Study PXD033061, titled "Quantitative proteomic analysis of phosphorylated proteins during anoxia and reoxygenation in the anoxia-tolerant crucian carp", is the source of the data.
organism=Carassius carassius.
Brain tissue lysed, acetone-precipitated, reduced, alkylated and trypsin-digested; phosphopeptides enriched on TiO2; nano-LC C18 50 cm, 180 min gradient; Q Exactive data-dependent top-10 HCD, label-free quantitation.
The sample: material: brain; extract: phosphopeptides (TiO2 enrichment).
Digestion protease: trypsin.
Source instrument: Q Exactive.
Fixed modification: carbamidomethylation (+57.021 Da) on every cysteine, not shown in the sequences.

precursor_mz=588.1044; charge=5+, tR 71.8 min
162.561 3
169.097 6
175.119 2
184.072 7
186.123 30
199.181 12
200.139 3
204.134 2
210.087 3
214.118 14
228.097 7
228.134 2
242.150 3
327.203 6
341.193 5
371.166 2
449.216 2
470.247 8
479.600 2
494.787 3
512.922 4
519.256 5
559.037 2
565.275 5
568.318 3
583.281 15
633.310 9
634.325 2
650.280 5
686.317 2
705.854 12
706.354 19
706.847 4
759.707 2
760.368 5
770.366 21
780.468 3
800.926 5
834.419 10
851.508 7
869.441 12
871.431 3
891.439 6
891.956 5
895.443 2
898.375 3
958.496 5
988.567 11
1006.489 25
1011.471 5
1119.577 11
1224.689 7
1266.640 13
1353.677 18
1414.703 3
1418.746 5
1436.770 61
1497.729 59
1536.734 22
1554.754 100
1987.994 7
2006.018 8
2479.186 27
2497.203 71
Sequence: NVIIWGNHSSTQYPDVHHAIVNLHGK
Estimated confidence: good
Modified residues: none
Calculated mass: 2935.4842 Da
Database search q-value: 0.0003
Protein match: Malate dehydrogenase (LOC113044009, A0A6P6JI65)
Observed mass: 2935.486 Da
Fragment ions:
162.561 3 ?
169.097 6 ?
175.119 2 ?
184.072 7 ?
186.123 30 a2
199.181 12 ?
200.139 3 ?
204.134 2 y2
210.087 3 ?
214.118 14 b2
228.097 7 ?
228.134 2 ?
242.150 3 ?
327.203 6 b3
341.193 5 y3
371.166 2 ?
449.216 2 internal PDVH
470.247 8 ?
479.600 2 y13 3+
494.787 3 y9 2+
512.922 4 ?
519.256 5 ?
559.037 2 ?
565.275 5 ?
568.318 3 y5
583.281 15 ?
633.310 9 ?
634.325 2 ?
650.280 5 ?
686.317 2 ?
705.854 12 ?
706.354 19 ?
706.847 4 ?
759.707 2 ?
760.368 5 ?
770.366 21 ?
780.468 3 y7
800.926 5 ?
834.419 10 ?
851.508 7 y8
869.441 12 ?
871.431 3 ?
891.439 6 ?
891.956 5 ?
895.443 2 ?
898.375 3 ?
958.496 5 y17 2+
988.567 11 y9
1006.489 25 ?
1011.471 5 ?
1119.577 11 ?
1224.689 7 y11
1266.640 13 ?
1353.677 18 y24-NH3 2+
1414.703 3 ?
1418.746 5 ?
1436.770 61 y13
1497.729 59 ?
1536.734 22 ?
1554.754 100 ?
1987.994 7 ?
2006.018 8 ?
2479.186 27 y22-H2O
2497.203 71 y22